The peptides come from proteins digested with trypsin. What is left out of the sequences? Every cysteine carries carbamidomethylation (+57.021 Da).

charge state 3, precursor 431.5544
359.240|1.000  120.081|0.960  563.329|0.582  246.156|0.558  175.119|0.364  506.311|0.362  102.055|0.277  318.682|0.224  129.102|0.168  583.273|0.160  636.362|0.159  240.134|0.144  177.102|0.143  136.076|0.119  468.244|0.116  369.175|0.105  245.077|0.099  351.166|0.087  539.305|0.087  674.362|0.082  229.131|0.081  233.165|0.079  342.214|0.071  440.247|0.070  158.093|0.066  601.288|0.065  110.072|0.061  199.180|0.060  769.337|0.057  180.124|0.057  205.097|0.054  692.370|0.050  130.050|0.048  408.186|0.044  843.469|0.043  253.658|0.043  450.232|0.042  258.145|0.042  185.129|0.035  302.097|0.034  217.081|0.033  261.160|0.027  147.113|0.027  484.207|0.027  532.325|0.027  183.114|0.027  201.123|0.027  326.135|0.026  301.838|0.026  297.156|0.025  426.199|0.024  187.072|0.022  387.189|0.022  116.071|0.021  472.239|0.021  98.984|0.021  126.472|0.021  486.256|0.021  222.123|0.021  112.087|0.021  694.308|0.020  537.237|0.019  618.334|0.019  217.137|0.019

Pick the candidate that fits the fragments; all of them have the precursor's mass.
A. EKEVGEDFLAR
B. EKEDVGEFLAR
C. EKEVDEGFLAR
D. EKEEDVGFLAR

Answer: C, EKEVDEGFLAR. In terms of matched b and y ions, the counts are 9 for A, 10 for B, 12 for C and 9 for D.

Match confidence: near certain
Fragment assignments:
102.055 → a1
112.087 → imm R-NH3
120.081 → imm F
158.093 → y1-NH3
175.119 → y1
177.102 → int GF-CO
180.124 → y3²⁺
185.129 → int LA
187.072 → int EG
205.097 → int GF
217.081 → int DE-CO
229.131 → y2-NH3
233.165 → int FL-CO
240.134 → b2-H2O
245.077 → int DE
246.156 → y2
253.658 → y4²⁺
258.145 → b2
261.160 → int FL
302.097 → int DEG
342.214 → y3-NH3
359.240 → y3
369.175 → b3-H2O
387.189 → b3
468.244 → b4-H2O
472.239 → int KEVD
486.256 → b4
506.311 → y4
563.329 → y5
583.273 → b5-H2O
601.288 → b5
674.362 → y6-H2O
692.370 → y6
769.337 → b7-H2O